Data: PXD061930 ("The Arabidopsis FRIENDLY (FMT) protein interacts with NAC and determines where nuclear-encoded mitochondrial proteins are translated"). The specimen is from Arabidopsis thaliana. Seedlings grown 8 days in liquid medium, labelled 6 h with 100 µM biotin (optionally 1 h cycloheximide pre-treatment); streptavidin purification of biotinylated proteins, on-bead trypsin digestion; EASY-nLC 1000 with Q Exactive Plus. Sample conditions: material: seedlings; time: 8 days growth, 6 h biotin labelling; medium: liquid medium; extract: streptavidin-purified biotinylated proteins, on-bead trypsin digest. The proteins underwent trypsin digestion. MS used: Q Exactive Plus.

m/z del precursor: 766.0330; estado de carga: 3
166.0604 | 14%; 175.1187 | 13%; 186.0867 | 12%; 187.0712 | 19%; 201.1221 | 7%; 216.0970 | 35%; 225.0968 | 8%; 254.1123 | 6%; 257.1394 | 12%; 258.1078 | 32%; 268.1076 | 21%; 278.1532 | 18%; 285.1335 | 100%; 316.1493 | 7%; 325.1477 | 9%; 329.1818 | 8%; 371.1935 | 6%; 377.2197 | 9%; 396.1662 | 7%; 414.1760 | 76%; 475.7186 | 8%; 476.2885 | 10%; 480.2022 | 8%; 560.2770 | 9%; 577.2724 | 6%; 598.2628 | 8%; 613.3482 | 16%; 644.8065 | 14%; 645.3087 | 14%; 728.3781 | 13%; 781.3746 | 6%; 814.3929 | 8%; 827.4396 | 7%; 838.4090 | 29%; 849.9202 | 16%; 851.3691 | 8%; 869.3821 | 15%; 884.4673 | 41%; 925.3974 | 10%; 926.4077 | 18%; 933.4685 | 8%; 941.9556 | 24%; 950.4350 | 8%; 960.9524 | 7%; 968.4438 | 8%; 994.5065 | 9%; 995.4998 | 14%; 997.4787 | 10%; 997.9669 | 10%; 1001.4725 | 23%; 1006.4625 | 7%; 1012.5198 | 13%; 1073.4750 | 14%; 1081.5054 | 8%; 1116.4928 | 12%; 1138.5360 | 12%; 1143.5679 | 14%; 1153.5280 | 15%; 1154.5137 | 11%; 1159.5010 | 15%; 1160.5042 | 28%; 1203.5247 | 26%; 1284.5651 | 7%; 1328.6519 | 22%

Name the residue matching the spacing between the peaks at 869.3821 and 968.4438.
It works out to 99.0617, which fits valine (V) (residue mass 99.0684).

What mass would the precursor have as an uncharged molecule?
2295.077 Da, from (m/z − 1.00728) × 3.

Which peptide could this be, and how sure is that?
FHEPSPSSVGQMQGVDHVVMK, almost certain

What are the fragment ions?
* 186.0867 = int GQ
* 257.1394 = a(2)
* 278.1532 = y(2)
* 285.1335 = b(2)
* 371.1935 = int PSSV
* 377.2197 = y(3)
* 396.1662 = b(3)-H2O
* 414.1760 = b(3)
* 475.7186 = b(9)-H2O²⁺
* 476.2885 = y(4)
* 577.2724 = b(11)²⁺
* 598.2628 = b(5)
* 613.3482 = y(5)
* 728.3781 = y(6)
* 827.4396 = y(7)
* 849.9202 = y(16)²⁺
* 851.3691 = b(8)-H2O
* 869.3821 = b(8)
* 884.4673 = y(8)
* 941.9556 = y(18)²⁺
* 950.4350 = b(9)-H2O
* 968.4438 = b(9)
* 994.5065 = y(9)-H2O
* 995.4998 = y(9)-NH3
* 997.4787 = y(19)-H2O²⁺
* 997.9669 = y(19)-NH3²⁺
* 1001.4725 = b(19)-NH3²⁺
* 1006.4625 = y(19)²⁺
* 1012.5198 = y(9)
* 1143.5679 = y(10)
* 1153.5280 = b(11)
* 1284.5651 = b(12)
* 1328.6519 = y(12)